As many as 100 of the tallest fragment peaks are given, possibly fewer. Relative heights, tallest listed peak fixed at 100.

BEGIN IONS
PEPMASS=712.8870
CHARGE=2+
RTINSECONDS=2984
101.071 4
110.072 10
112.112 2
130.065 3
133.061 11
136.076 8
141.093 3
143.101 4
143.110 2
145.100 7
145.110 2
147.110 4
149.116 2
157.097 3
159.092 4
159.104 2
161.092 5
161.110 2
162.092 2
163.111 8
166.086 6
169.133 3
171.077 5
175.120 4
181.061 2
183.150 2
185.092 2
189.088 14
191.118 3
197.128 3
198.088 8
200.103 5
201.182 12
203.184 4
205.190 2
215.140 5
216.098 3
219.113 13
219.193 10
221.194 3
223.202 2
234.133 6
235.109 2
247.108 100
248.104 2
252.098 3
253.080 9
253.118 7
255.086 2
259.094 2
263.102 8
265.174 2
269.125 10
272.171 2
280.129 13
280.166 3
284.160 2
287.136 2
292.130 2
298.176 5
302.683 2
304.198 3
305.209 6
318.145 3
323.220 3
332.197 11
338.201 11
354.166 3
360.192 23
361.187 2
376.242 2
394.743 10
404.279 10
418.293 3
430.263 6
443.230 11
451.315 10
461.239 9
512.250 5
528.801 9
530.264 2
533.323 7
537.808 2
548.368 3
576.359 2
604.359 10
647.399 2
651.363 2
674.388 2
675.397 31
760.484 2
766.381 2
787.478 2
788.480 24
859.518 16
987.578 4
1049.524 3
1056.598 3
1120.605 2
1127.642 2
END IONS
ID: (itraq8)-VEAALAQSAFN
Probability: 0.99
Chemical formula: C56[13C]7H101N16[15N]O20 | Monoisotopic mass: 1423.7614 Da | Mass error: -1.4 ppm | Bonds covered: 9 of 10 | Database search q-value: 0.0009 | Source protein: Putative moesin/ezrin/radixin-like 1-like (C7M84_007866, A0A3R7ST05) | Protein's organism: Penaeus vannamei | Measured neutral mass: 1423.759 Da
Peak labels:
* 675.397 = b4
* 788.480 = b5
* 859.518 = b6
* 280.129 = y2
* 133.061 = y1
* 604.359 = b3
* 404.279 = b1
* 269.125 = int AQS-H2O
* 263.102 = y2-NH3
* 533.323 = b2
* 987.578 = b7
* 101.071 = immonium Q
* 1056.598 = b8-H2O
* 1127.642 = b9-H2O
* 287.136 = int AQS
* 760.484 = a5
* 647.399 = a4

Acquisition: The specimen is from Penaeus vannamei. Sample conditions: material: hepatopancreas; treatment: white spot syndrome virus infection; time: 12 h post infection. Protease used: trypsin. The mass spectrometer used for acquisition was Q Exactive HF.